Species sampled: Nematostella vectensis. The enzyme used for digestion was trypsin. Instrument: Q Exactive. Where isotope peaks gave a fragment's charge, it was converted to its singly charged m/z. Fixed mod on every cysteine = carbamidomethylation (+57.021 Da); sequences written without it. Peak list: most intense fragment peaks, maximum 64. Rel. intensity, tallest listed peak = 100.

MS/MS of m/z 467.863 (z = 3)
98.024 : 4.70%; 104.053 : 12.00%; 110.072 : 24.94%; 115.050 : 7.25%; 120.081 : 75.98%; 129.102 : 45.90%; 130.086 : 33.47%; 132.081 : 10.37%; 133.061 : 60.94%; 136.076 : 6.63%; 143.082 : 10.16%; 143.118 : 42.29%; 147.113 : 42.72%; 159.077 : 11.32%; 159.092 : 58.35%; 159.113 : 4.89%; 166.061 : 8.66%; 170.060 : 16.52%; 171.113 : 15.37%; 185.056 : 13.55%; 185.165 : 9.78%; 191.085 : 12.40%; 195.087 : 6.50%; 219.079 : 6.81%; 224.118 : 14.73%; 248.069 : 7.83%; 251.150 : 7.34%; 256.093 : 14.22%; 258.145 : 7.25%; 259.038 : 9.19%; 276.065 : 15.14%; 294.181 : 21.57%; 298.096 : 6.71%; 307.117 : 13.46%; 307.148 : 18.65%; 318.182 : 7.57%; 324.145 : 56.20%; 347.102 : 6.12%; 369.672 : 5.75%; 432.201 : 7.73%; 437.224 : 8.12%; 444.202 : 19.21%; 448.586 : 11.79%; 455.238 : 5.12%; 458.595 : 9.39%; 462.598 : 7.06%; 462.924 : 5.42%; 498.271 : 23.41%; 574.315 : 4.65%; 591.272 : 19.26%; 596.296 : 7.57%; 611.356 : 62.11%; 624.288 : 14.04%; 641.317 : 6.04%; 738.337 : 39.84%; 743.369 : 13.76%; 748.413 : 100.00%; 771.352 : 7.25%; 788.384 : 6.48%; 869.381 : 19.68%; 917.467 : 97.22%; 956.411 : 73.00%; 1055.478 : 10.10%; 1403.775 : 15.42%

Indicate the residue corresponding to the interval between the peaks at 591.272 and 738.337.
The gap equals 147.065 and corresponds to phenylalanine (F), which has a residue mass of 147.068.

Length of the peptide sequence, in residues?
The peptide has 11 residues.

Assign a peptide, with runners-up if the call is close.
DCAVSMFFHCK (confidence 0.99)

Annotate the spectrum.
| m/z | ion |
|---|---|
| 104.053 | immonium M |
| 110.072 | immonium H |
| 120.081 | immonium F |
| 129.102 | y_1-H2O |
| 130.086 | y_1-NH3 |
| 147.113 | y_1 |
| 248.069 | a_2 |
| 258.145 | int(AVS) |
| 276.065 | b_2 |
| 307.148 | y_2 |
| 347.102 | b_3 |
| 369.672 | y_5^2 |
| 432.201 | int(FFH) |
| 444.202 | y_3 |
| 591.272 | y_4 |
| 738.337 | y_5 |
| 869.381 | y_6 |
| 956.411 | y_7 |
| 1055.478 | y_8 |

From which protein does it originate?
Sulfotransferase domain-containing protein (NEMVEDRAFT_v1g106239, A7S681), residues 119 to 129.